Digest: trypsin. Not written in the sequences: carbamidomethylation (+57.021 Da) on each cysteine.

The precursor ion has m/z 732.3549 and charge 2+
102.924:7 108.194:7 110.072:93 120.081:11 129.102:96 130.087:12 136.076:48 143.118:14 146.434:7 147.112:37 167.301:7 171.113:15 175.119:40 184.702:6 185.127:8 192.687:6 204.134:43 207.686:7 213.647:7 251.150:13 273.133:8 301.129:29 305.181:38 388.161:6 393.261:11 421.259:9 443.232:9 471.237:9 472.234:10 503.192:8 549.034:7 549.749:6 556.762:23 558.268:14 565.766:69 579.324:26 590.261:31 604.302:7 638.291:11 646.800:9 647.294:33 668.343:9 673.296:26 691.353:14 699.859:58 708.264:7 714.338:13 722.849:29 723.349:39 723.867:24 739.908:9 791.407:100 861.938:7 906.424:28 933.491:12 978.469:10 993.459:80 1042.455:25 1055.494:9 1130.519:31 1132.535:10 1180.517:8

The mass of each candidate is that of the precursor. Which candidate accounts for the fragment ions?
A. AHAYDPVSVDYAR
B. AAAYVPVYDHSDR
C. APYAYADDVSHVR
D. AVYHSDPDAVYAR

Answer: D (AVYHSDPDAVYAR). Match counts for b and y ions: 2 for A, 1 for B, 2 for C and 13 for D.

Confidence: 0.90
Annotated peaks: immonium H (110.072), immonium Y (136.076), a2 (143.118), b2 (171.113), y1 (175.119), internal YH-CO (273.133), internal YH (301.129), internal YHS (388.161), b4 (471.237), y10-H2O++ (556.762), b5 (558.268), y10++ (565.766), y5 (579.324), y11-H2O++ (638.291), y11++ (647.294), b6 (673.296), precursor-H2O++ (723.349), y7 (791.407), y8 (906.424), y9 (993.459), b10 (1055.494), y10 (1130.519)